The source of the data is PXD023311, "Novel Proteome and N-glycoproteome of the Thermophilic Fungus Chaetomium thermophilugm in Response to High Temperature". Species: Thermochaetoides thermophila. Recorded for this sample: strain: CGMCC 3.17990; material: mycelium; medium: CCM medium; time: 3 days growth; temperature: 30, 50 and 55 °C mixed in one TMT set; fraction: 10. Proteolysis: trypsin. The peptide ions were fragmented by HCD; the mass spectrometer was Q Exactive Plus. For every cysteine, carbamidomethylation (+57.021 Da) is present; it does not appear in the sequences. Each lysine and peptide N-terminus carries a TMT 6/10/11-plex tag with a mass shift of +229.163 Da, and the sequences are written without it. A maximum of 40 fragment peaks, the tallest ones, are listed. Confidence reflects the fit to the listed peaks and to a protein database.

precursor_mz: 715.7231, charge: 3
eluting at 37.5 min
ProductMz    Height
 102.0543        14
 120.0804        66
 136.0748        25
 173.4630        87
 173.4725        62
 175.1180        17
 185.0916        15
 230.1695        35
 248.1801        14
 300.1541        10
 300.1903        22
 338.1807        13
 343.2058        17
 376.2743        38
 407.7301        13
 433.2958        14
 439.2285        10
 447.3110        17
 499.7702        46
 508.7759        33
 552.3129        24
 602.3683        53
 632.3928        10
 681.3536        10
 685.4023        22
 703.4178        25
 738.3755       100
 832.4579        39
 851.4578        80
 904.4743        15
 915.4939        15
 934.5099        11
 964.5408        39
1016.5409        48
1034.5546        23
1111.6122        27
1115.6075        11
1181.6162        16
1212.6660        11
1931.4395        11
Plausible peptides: {"TTGITETTFIIGELTYR": "99%"}
Theoretical neutral mass: 2144.1568 Da
Precursor mass error: -4.3 ppm
Intensity explained: 62%
From protein: Uncharacterized protein (CTHT_0022920, G0S4I2)
Residues: 181-197
Precursor neutral mass: 2144.147 Da
Order not fixed by the main ion series: T1-I4
Ion assignments:
y(1) +R	175.12
y(2) +Y	338.18
y(3) +T	439.23
y(4) +L	552.31
y(5) +E	681.35
y(6) +G	738.38
y(7) +I	851.46
y(8) +I	964.54
y(9) +F	1111.61
y(10) +T	1212.67
b(4)	602.37
b(5) +T	703.42
b(6) +E	832.46
b(8) +TT	1034.55
b(9) +F	1181.62
b(5)-H2O	685.40
b(7)-H2O	915.49
b(8)-H2O	1016.54
int. IGE	300.15
imm(E)	102.05
imm(F)	120.08
imm(Y)	136.07
tag ion	230.17